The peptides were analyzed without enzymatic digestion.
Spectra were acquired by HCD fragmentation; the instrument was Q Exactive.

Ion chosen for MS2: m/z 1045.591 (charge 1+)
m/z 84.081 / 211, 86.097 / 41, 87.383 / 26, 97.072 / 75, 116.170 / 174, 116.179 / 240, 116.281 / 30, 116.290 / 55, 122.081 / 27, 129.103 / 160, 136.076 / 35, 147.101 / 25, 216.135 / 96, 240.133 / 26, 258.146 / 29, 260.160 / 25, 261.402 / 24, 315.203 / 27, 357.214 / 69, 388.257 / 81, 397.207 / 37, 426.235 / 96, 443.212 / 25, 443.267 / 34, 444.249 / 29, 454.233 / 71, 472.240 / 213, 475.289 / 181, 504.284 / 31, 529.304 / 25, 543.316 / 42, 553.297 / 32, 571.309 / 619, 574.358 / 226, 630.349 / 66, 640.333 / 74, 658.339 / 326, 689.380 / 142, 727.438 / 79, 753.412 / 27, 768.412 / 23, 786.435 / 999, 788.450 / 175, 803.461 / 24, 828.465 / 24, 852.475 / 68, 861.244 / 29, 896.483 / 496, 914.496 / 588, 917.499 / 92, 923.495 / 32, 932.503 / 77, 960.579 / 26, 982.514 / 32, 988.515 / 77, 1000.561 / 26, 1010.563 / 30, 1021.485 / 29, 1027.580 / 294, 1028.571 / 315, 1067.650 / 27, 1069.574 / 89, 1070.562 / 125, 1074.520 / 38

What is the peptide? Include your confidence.
  KEVDVSKQL: 99%

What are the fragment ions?
b7+: 786.435
b5+: 571.309
b8+: 914.496
b8-H2O+: 896.483
b6+: 658.339
precursor-NH3+: 1028.571
precursor-H2O+: 1027.580
y5+: 574.358
b4+: 472.240
imm. K-NH3: 84.081
y4+: 475.289
y7+: 788.450
y6+: 689.380
internal SK: 216.135
y8+: 917.499
y3+: 388.257
b6-H2O+: 640.333
b4-H2O+: 454.233
b3+: 357.214
a6+: 630.349
a5+: 543.316
imm. L/I: 86.097
b5-H2O+: 553.297
b2+: 258.146
internal VSK: 315.203
y2+: 260.160
internal EVDV: 443.212